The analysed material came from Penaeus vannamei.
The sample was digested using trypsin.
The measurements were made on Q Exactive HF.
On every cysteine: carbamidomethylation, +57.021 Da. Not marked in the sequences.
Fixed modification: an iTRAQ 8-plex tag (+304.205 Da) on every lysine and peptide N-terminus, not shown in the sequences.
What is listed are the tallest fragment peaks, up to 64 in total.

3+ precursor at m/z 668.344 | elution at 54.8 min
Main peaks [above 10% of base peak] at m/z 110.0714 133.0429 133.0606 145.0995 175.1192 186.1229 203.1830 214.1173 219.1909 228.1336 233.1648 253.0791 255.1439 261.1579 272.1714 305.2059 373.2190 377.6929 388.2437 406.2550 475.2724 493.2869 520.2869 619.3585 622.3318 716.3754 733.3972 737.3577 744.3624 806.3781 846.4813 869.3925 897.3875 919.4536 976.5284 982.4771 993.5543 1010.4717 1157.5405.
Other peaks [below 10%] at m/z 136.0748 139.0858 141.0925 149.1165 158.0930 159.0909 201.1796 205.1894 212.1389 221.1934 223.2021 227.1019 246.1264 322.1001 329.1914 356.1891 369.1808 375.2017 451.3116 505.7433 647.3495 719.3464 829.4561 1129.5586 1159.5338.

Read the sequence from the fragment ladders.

The neutral mass is 2002.010 Da for the 3+ precursor at m/z 668.344.

Series: y; read from: C-terminus; start: water plus a proton (19.018):
y1 175.1192: +156.1014 = R
y2 272.1714: +97.0522 = P
y3 373.2190: +101.0476 = T
y4 520.2869: +147.0679 = F
y5 619.3585: +99.0716 = V
y6 733.3972: +114.0387 = N
y7 846.4813: +113.0841 = L/I
y8 993.5543: +147.0730 = F
Step from the last y ion to MH+: 1009.46 = a stretch that the mass alone does not identify

b series read N-terminus first; origin at a proton (1.007):
b1 406.2550: +405.2477 = T with the terminal +304.21
b2 493.2869: +87.0319 = S
b3 622.3318: +129.0449 = E
b4 737.3577: +115.0259 = D
b5 897.3875: +160.0298 = C(+57.02)
b6 1010.4717: +113.0842 = L/I
b7 1157.5405: +147.0688 = F

The matched sequence, TSEDCLFLNVFTPR, has a theoretical mass of 2002.014 Da. Note that the steps do not separate L from I.

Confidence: very high
Assignments: 133.0429 = C(cam) immonium, 158.0930 = y1-NH3, 175.1192 = y1, 186.1229 = int. NV-CO, 214.1173 = int. NV, 228.1336 = int. LN, 233.1648 = int. LF-CO, 255.1439 = y2-NH3, 261.1579 = int. LF, 272.1714 = y2, 356.1891 = y3-NH3, 373.2190 = y3, 375.2017 = int. FLN, 406.2550 = b1, 493.2869 = b2, 520.2869 = y4, 619.3585 = y5, 622.3318 = b3, 716.3754 = y6-NH3, 719.3464 = b4-H2O, 733.3972 = y6, 737.3577 = b4, 829.4561 = y7-NH3, 846.4813 = y7, 869.3925 = a5, 897.3875 = b5, 976.5284 = y8-NH3, 982.4771 = a6, 993.5543 = y8, 1010.4717 = b6, 1157.5405 = b7